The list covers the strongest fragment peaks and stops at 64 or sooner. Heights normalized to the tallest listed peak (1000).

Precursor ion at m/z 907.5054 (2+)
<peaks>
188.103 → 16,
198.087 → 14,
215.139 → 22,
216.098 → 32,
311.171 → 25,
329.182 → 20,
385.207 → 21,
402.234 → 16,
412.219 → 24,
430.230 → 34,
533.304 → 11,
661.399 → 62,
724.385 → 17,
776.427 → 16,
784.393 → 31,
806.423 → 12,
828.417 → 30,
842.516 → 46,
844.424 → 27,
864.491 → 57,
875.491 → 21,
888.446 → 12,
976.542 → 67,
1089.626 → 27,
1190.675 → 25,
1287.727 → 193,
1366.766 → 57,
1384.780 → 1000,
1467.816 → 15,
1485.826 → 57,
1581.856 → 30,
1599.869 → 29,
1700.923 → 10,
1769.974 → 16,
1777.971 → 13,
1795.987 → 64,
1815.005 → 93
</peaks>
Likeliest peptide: LTNTPPTLTVDKSTVAR
Probability correct: 0.99
Other possibilities: none
Calculated monoisotopic mass: 1812.9945 Da
Explained intensity: 81%
Backbone bonds with an ion: 12 of 16
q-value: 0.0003
Source protein: Putative Surface associated S-layer protein (NCAV_0187, A0A2K5AP30)
Residues: 431-447
Annotated peaks: 1384.780 = y13 | 1287.727 = y12 | 976.542 = y9 | 661.399 = y6 | 1366.766 = y13-H2O | 1485.826 = y14 | 430.230 = b4 | 216.098 = int. TN | 1581.856 = y15-H2O | 1599.869 = y15 | 1089.626 = y10 | 1190.675 = y11 | 311.171 = b3-H2O | 412.219 = b4-H2O | 215.139 = b2 | 875.491 = y8 | 329.182 = b3 | 776.427 = y7 | 188.103 = int. TN-CO | 402.234 = a4 | 1467.816 = y14-H2O | 198.087 = int. TN-H2O | 533.304 = y5 | 1700.923 = y16

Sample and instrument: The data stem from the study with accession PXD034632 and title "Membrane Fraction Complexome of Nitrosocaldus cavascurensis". The sample is from Candidatus Nitrosocaldus cavascurensis. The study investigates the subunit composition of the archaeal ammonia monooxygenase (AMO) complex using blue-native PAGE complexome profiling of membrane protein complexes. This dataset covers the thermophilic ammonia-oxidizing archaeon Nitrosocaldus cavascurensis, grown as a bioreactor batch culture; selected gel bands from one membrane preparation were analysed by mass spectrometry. Recorded for this sample: material: cell membrane fraction; medium: freshwater medium with 1 mM ammonium chloride and 1 mM pyruvate; setting: bioreactor batch culture at 68 °C, pH 7.0; extract: n-dodecyl-beta-D-maltoside solubilized membrane proteins, blue-native PAGE gel bands. Proteins were cut into peptides with trypsin. Tandem mass spectra were obtained on Q Exactive HF. Peaks come from MaxQuant's processed lists, in which most multiply charged fragments are given as 1+.